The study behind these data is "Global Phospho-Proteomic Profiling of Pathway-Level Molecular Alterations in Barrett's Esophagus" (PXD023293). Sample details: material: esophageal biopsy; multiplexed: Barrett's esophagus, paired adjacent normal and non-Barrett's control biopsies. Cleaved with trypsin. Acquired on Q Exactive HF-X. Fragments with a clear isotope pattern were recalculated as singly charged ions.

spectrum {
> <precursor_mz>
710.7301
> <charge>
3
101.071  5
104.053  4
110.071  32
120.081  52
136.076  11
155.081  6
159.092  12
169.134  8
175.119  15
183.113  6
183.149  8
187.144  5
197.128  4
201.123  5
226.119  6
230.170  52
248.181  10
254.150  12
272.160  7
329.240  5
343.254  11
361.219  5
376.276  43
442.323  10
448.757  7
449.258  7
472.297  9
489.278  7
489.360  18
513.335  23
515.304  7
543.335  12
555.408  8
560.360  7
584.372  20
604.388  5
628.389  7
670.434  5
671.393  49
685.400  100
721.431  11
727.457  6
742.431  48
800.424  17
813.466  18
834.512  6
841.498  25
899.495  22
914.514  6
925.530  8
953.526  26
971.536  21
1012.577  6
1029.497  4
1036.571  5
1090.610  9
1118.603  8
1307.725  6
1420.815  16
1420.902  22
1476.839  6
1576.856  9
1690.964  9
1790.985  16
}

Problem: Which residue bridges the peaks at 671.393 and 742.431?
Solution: Observed 71.038, residue mass 71.037, matched to alanine (A).

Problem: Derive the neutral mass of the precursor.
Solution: First m/z − 1.00728, then × 3: 2129.168 Da.

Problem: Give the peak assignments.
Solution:
m/z 175.119: y1 +R
m/z 489.278: y4 +SNL
m/z 685.400: y6 +PV
m/z 800.424: y7 +D
m/z 899.495: y8 +V
m/z 1012.577: y9 +I
m/z 343.254: b1 +(tmt)-L
m/z 472.297: b2 +E
m/z 543.335: b3 +A
m/z 671.393: b4 +Q
m/z 742.431: b5 +A
m/z 813.466: b6 +A
m/z 914.514: b7 +T
m/z 971.536: b8 +G
m/z 1118.603: b9 +F
m/z 953.526: b8-H2O
m/z 1090.610: a9
m/z 169.134: PV-CO internal
m/z 197.128: PV internal
m/z 101.071: Imm-Q
m/z 120.081: Imm-F
m/z 230.170: cleaved tag

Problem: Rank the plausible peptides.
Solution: (tmt)-LEAQAATGFIVDPVSNLR
Est. probability: 99%

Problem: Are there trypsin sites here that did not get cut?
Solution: No missed sites.

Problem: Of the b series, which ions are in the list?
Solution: b1, b2, b3, b4, b5, b6, b7, b8 and b9.